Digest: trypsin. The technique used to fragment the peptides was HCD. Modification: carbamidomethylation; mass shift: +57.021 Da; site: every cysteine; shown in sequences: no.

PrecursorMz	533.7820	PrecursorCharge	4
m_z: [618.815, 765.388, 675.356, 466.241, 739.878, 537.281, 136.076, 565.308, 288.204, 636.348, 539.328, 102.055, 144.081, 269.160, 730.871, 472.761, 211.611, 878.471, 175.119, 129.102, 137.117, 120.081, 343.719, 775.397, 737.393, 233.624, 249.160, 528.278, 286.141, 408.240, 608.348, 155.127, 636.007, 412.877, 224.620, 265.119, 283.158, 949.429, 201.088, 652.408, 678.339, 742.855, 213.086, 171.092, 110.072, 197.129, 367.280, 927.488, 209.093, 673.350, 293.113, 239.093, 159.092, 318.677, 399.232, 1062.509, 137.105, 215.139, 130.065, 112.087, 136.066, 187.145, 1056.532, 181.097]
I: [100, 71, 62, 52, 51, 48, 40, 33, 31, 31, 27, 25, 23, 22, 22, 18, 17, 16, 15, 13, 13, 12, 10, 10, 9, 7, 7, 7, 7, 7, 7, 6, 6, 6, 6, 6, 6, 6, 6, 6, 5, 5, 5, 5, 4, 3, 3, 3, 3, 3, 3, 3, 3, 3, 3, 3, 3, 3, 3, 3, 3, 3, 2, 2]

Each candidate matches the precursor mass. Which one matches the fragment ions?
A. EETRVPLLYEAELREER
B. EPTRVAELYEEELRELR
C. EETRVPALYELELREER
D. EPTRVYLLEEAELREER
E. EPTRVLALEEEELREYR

EPTRVAELYEEELRELR, labeled B. Matching the b and y ions to the spectrum gives 1 for A, 12 for B, 6 for C, 3 for D and 3 for E.

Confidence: confident, 99%
What each peak is: 102.055 -> a1 | 112.087 -> Imm-R-NH3 | 136.076 -> Imm-Y | 175.119 -> y1 | 201.088 -> internal AE | 209.093 -> b2-H2O | 233.624 -> b4-H2O^2 | 265.119 -> internal YE-CO | 283.158 -> b5-H2O^2 | 288.204 -> y2 | 293.113 -> internal YE | 318.677 -> b6-H2O^2 | 343.719 -> y5^2 | 399.232 -> y3-H2O | 408.240 -> y6^2 | 412.877 -> y9^3 | 466.241 -> b4-H2O | 472.761 -> y7^2 | 528.278 -> y8-H2O^2 | 537.281 -> y8^2 | 565.308 -> b5-H2O | 618.815 -> y9^2 | 636.007 -> y15^3 | 636.348 -> b6-H2O | 675.356 -> y10^2 | 730.871 -> y11-H2O^2 | 739.878 -> y11^2 | 765.388 -> b7-H2O | 775.397 -> y12^2 | 878.471 -> b8-H2O | 927.488 -> y7-NH3 | 1056.532 -> y8-NH3